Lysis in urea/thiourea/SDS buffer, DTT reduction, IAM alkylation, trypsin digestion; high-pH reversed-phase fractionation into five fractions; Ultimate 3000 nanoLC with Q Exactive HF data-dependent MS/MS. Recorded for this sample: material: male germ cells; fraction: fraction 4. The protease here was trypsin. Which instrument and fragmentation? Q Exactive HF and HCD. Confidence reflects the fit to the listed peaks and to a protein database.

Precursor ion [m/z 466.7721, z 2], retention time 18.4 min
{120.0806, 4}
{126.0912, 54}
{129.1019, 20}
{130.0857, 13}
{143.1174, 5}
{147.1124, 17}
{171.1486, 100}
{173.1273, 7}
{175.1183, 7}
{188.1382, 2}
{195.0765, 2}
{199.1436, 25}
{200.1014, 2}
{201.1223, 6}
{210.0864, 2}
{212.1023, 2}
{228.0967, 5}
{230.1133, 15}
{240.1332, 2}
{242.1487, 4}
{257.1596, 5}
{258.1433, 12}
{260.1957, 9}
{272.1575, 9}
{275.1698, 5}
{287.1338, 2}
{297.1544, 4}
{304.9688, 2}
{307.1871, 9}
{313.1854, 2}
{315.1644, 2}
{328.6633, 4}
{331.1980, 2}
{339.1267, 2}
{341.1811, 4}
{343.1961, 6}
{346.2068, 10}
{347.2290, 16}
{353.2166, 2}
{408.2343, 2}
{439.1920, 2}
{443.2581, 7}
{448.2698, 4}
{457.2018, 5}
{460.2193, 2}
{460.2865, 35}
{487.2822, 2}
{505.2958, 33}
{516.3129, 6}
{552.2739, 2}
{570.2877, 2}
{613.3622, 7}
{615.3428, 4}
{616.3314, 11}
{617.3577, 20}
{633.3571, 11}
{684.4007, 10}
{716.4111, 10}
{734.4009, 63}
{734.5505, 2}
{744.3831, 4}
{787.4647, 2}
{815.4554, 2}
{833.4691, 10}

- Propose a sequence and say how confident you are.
  VVTQGTSLK
Assignment confidence: 0.99
Not ruled out: n/a

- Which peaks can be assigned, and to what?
  129.1019 [y1-H2O], 130.0857 [y1-NH3], 147.1124 [y1], 171.1486 [a2], 173.1273 [int VT-CO], 199.1436 [b2], 201.1223 [int VT], 212.1023 [int TQ-H2O], 230.1133 [int TQ], 260.1957 [y2], 287.1338 [int TQG], 347.2290 [y3], 408.2343 [y8-H2O++], 448.2698 [y4], 487.2822 [y5-H2O], 505.2958 [y5], 615.3428 [y6-H2O], 616.3314 [y6-NH3], 633.3571 [y6], 734.4009 [y7], 815.4554 [y8-H2O], 833.4691 [y8]

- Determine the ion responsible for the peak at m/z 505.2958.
  The peak at m/z 505.2958 belongs to y5, i.e. the last 5 residues (GTSLK), charge 1+.